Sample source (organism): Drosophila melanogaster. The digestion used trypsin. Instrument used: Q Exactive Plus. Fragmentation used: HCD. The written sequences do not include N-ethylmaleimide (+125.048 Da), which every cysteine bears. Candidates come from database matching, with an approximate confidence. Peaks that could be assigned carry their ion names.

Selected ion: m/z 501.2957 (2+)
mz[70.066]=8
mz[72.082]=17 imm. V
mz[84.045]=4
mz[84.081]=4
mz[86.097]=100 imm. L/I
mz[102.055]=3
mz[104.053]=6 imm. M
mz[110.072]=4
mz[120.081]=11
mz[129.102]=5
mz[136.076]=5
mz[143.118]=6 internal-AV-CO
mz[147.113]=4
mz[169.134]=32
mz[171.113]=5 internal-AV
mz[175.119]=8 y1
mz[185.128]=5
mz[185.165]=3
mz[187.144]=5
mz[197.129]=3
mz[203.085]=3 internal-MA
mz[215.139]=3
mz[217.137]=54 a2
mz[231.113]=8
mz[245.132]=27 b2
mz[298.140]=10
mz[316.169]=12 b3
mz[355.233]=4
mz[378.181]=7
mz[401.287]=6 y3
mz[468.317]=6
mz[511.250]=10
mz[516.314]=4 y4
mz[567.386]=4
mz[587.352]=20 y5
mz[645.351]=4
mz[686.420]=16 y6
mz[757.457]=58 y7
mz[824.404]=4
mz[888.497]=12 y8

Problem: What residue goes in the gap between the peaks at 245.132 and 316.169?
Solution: The two peaks differ by 71.037; this matches alanine (A), residue mass 71.037.

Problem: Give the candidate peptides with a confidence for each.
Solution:
1. IMAVADLLR (firm)